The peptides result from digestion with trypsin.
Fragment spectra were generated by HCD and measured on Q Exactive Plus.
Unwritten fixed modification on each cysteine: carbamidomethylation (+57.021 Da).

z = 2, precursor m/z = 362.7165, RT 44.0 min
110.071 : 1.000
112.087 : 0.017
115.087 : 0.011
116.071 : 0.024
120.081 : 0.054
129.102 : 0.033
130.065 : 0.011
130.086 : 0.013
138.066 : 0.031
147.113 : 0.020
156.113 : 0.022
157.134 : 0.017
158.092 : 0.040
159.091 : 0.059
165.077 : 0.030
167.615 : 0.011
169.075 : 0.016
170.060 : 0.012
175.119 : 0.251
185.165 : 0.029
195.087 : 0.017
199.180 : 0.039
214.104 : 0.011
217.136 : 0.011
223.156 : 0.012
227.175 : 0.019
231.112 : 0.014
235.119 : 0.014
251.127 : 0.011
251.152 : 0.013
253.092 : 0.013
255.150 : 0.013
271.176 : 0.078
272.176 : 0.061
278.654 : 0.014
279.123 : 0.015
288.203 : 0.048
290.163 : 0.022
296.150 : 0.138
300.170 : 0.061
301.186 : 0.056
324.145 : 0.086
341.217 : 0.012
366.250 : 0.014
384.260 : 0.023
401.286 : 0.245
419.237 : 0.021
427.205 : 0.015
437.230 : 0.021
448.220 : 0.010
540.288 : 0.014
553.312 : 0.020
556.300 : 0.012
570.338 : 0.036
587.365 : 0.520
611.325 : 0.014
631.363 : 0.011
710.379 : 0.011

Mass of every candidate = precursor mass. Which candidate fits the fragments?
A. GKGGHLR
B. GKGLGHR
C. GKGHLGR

A

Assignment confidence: 85%
Peak labels:
ion	m/z
Imm-H	110.07
y1	175.12
y2-NH3	271.18
b4	300.17
y2	288.20
y1-NH3	158.09
b5	437.23
Imm-R-NH3	112.09
internal GH	195.09
internal HL	251.15
internal HL-CO	223.16